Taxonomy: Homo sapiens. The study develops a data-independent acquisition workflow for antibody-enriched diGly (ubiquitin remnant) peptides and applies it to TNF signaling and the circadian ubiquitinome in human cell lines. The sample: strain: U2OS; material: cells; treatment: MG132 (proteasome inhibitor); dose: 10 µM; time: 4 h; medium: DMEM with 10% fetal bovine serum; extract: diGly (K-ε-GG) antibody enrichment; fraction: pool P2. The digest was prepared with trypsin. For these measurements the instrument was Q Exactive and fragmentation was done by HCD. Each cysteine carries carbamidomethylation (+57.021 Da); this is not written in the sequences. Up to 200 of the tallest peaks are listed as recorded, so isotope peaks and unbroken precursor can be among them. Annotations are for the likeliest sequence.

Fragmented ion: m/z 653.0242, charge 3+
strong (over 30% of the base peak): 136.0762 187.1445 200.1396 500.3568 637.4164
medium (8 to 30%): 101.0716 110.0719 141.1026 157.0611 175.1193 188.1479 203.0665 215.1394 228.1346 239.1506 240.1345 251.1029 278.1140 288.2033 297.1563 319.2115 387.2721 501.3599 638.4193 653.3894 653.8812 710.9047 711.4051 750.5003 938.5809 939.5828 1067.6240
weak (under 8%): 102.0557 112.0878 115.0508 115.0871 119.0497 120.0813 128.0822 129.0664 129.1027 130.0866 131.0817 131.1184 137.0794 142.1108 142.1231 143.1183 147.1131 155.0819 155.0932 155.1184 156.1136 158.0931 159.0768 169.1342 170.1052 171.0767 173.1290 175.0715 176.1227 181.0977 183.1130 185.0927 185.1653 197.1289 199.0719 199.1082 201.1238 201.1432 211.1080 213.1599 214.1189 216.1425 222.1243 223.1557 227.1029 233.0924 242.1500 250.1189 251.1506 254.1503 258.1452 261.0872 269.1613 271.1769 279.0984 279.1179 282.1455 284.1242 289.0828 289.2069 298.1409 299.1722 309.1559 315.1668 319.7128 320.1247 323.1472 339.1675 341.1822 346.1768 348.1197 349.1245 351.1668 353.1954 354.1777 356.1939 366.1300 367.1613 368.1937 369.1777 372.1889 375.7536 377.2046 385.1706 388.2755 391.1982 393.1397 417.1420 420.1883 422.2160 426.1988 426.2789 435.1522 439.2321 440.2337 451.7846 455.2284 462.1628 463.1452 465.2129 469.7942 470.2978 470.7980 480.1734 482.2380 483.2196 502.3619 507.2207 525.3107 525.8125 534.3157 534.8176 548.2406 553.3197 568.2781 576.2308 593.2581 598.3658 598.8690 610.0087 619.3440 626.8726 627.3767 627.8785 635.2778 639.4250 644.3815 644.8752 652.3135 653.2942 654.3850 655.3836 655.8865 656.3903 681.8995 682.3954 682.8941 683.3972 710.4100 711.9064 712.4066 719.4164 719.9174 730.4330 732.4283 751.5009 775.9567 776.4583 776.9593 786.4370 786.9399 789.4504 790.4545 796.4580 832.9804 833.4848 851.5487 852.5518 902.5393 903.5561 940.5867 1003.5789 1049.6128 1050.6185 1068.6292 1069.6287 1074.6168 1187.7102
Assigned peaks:
y1++: 131.08
y4: 619.34
y5: 732.43
y6: 789.45
y7: 902.54
y8: 1003.58
y9: 1074.62
y10: 1187.71
y11++: 644.88
y14++: 786.44
b2: 228.13
b3: 299.17
y2-H2O: 372.19
b2-NH3: 211.11
b3-NH3: 282.15
b4-H2O: 368.19
b4-NH3: 369.18
a2: 200.14
a3: 271.18
imm(E): 102.06
a2 M+1: 201.14
y14++ M+1: 786.94
y6 M+1: 790.45
Best match: NLASPEGTLATLGLKTEK(gg)
P(correct): 50%
Competing matches: NLASPEGTLATLGLK(gg)TEK - 35%
Too few site-determining ions to place the modification firmly.
Protein match: DmX-like protein 2 (DMXL2, Q8TDJ6); Location: 1854-1871; Measured neutral mass: 1956.051 Da